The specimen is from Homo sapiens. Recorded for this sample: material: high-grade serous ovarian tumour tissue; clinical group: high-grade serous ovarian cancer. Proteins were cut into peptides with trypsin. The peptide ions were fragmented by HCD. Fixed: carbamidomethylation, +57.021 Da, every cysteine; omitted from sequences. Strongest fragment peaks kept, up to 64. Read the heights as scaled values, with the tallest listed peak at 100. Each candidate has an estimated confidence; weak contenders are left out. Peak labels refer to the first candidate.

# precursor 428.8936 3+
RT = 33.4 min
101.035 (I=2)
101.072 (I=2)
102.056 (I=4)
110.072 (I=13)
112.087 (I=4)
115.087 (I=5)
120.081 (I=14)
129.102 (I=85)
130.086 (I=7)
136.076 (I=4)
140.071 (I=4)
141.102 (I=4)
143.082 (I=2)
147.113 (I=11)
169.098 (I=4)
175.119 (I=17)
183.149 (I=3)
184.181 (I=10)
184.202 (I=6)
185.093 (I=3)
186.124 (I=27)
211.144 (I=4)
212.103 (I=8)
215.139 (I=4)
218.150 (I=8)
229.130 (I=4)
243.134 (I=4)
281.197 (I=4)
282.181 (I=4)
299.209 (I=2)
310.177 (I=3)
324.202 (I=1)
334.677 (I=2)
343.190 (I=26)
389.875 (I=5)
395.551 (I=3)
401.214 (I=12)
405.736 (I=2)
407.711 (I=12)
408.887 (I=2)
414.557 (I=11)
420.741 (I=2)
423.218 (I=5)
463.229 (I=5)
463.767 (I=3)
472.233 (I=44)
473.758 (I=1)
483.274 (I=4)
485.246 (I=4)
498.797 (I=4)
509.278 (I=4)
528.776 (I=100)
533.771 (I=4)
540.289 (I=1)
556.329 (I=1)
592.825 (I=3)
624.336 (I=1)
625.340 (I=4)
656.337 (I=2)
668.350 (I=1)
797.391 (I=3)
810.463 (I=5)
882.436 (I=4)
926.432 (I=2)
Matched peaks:
175.119,y1 +R
401.214,y3 +PE
343.190,y5(2+) +QR
407.711,y6(2+) +E
472.233,y7(2+) +E
528.776,y8(2+) +L
592.825,y9(2+) +K
395.551,y9(3+)
101.035,b1 +(+43.01)-G
229.130,b2 +K
540.289,y4-17
668.350,y5-17
334.677,y5-17(2+)
797.391,y6-17
926.432,y7-17
463.229,y7-18(2+)
212.103,b2-17
324.202,b3-18
423.218,p-17(3+)
215.139,int LE-28
243.134,int LE
101.072,immonium Q
102.056,immonium E
112.087,immonium R-17
Peptide call: (+43.01)-GKLEEQRPER
Probability correct: 0.99
Intensity explained: 48%
Source protein: Translationally-controlled tumor protein (TPT1, P13693)
Species: Homo sapiens
Precursor neutral mass: 1283.659 Da
Stretches of unproven order: Q6-R7, P8-E9